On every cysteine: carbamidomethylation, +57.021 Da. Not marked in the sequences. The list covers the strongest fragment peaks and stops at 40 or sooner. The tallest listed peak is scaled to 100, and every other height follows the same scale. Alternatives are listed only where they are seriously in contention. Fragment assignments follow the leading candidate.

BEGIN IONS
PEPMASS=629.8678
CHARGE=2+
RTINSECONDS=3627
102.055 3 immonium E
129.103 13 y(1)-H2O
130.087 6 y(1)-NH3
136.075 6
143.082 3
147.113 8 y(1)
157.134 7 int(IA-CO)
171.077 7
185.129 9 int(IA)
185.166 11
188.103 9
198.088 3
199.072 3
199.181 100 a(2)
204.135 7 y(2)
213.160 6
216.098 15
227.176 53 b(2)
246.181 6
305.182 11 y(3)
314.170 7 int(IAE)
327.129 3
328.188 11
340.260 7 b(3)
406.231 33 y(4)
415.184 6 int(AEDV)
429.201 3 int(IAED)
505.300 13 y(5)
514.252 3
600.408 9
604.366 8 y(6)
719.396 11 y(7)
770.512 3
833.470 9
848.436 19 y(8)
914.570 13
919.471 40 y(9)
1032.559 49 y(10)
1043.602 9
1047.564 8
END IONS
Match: IIIAEDVVTTGK - high, 99%
PTMs: none; Cleavages seen: 10 of 11; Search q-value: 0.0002; Observed mass: 1257.721 Da; Order taken from the database: none

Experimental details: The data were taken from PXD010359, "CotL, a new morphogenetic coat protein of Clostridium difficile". Sample: Clostridioides difficile 630. The study characterises CotL, a spore coat protein of Clostridioides difficile needed for assembly of the spore coat and exosporium. Shotgun proteomics of purified spores was used to identify spore proteins. Only one run, from strain 630 spores, is deposited here. Recorded for this sample: strain: 630; material: spores; extract: total spore proteins, urea 8 M. The sample was digested using trypsin. Mass spectrometer: Q Exactive HF. Fragmentation method: HCD.